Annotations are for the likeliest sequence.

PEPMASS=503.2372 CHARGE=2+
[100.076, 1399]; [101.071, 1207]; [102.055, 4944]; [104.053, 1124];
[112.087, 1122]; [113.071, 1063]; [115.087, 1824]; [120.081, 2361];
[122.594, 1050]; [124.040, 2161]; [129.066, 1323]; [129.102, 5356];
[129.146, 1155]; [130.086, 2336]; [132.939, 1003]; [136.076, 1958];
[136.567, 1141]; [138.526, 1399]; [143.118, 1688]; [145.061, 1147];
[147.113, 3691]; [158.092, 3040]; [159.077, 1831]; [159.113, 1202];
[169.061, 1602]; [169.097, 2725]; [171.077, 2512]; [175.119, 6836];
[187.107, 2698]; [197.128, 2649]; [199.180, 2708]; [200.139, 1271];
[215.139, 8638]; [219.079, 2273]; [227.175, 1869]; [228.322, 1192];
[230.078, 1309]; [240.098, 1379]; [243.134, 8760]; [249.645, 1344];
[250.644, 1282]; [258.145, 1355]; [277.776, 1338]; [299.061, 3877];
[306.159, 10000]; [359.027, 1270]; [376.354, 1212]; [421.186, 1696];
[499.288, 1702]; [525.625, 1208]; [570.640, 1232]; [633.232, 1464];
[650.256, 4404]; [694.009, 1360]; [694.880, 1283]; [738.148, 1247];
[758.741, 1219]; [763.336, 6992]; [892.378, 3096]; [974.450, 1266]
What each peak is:
175.119 → y1 +R
306.159 → y2 +M
421.186 → y3 +D
650.256 → y5 +ND
763.336 → y6 +I
892.378 → y7 +E
243.134 → b2 +IE
158.092 → y1-NH3
633.232 → y5-NH3
215.139 → a2
102.055 → immonium E
104.053 → immonium M
112.087 → immonium R-NH3
Possible identities: {"IEINDDMR": "99%"}
Formula: C40H68N12O16S; Monoisotopic mass: 1004.4597 Da; Explained intensity: 43%; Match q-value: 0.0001; Neutral mass: 1004.460 Da; Order not fixed by the main ion series: N4-D5

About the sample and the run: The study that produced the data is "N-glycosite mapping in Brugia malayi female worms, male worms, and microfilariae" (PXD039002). Sampled organism(s): Brugia malayi. Experimental condition: material: whole worms; time: adult male; treatment: PNGase F deglycosylation in 18O water; extract: total tryptic peptides (no enrichment). enzyme=trypsin. Acquired on Q Exactive.